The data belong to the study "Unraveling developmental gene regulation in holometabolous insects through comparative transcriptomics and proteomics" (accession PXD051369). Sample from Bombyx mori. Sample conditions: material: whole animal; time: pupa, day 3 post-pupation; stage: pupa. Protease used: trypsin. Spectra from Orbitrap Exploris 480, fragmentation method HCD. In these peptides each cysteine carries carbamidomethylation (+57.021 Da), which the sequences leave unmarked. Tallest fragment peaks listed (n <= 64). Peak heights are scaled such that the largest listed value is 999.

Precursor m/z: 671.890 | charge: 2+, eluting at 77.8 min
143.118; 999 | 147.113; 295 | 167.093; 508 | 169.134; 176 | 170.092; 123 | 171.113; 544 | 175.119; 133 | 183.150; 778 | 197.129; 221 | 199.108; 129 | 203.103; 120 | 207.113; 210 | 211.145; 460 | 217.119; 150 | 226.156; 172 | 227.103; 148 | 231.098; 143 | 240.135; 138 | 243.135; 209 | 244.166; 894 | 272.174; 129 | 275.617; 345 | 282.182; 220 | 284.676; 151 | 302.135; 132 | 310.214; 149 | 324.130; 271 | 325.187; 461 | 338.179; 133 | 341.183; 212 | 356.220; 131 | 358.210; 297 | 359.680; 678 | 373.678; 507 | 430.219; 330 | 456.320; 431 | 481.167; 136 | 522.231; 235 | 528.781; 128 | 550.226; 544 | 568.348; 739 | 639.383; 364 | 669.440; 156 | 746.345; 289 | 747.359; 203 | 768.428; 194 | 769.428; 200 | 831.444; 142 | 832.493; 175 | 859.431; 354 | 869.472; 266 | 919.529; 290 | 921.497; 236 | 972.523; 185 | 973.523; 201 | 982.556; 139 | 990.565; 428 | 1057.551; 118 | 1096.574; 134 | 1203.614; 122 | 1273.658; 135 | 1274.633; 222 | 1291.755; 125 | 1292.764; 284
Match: AAPIASYAAAPVIK, 90%
Modifications: none
Elemental formula: C63H103N15O17
Matched intensity: 10%
Peptide ends: one end was not made by the enzyme
Assignments: 147.113: y1, 240.135: b3, 456.320: y4, 832.493: y8, 919.529: y9, 990.565: y10